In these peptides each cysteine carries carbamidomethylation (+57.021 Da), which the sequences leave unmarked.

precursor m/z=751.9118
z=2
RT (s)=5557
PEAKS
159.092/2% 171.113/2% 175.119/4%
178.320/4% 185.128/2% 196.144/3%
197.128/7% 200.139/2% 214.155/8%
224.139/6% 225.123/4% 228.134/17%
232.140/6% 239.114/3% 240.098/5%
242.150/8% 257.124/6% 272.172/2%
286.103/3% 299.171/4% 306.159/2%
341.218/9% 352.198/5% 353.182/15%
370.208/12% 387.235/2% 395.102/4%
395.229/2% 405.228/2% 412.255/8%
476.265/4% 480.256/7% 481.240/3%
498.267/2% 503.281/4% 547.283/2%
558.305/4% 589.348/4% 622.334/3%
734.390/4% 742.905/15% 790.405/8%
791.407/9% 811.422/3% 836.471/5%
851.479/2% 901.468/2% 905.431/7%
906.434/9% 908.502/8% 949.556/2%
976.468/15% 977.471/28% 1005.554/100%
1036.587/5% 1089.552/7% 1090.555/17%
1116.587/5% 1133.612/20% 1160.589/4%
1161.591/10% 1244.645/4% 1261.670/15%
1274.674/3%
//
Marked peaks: 171.11 -> int AV; 175.12 -> y1+; 185.13 -> int LA; 214.16 -> a2+; 224.14 -> b2-H2O+; 225.12 -> b2-NH3+; 242.15 -> b2+; 257.12 -> int QQ; 306.16 -> y2+; 352.20 -> b3-H2O+; 353.18 -> b3-NH3+; 370.21 -> b3+; 405.23 -> y3+; 476.27 -> y4+; 480.26 -> b4-H2O+; 481.24 -> b4-NH3+; 498.27 -> b4+; 503.28 -> y9++; 589.35 -> y5+; 734.39 -> b7-NH3+; 742.91 -> p-H2O++; 851.48 -> y7+; 908.50 -> y8+; 1005.55 -> y9+; 1116.59 -> y10-NH3+; 1133.61 -> y10+; 1244.65 -> y11-NH3+; 1261.67 -> y11+
Possible identities:
1. QLQQPGVYLAVMR	confident
Mods: none | Chemical formula: C67H111N19O18S | Theoretical neutral mass: 1501.8075 Da | Cleavages seen: 10 of 12 | Neutral mass: 1501.809 Da | Stretches of unproven order: Q1-L2, V7-Y8
Likely interfering peptide: LNLAIADGSVTVDGR, 2+, precursor 750.91. Ions: 228.13 -> b2+; 232.14 -> y2+; 341.22 -> b3+; 412.26 -> b4+; 547.28 -> y5+; 790.41 -> y8+; 905.43 -> y9+; 976.47 -> y10+; 1089.55 -> y11+; 1160.59 -> y12+

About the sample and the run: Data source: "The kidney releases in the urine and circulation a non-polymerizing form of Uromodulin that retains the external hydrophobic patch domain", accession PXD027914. Conditions of this sample: organism: Homo sapiens; method: Orbitrap Fusion Lumos, trypsin digest, EThcD. Digest: trypsin. Note that fragmentation was by HCD.